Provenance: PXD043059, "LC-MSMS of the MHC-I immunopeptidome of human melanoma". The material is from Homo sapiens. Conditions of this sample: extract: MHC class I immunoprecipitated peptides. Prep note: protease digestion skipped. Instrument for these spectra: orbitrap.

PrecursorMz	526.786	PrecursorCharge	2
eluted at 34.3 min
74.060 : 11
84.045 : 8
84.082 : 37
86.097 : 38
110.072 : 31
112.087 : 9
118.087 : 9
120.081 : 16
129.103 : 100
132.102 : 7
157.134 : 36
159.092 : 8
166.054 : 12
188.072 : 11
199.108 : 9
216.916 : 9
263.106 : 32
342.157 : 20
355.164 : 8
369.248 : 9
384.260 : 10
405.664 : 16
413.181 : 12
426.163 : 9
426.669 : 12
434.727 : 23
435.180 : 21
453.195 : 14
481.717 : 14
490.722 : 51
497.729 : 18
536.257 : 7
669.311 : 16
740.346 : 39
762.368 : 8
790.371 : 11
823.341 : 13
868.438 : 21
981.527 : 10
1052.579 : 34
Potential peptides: {"ALKAAQQHW": "secure"}
Modified residues: none
Monoisotopic mass: 1051.5563 Da
Explained intensity: 40%
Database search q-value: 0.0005
Protein match: Centrosomal protein of 164 kDa (CEP164, Q9UPV0)
Location: 1130-1138
Species: Homo sapiens
Identified fragments: 740.346 [y6] | 86.097 [immonium L/I] | 84.082 [immonium K-NH3] | 157.134 [a2] | 110.072 [immonium H] | 434.727 [y7++] | 868.438 [y7] | 342.157 [y2] | 669.311 [y5] | 453.195 [y3-NH3] | 981.527 [y8] | 384.260 [b4] | 159.092 [immonium W] | 84.045 [immonium Q-NH3]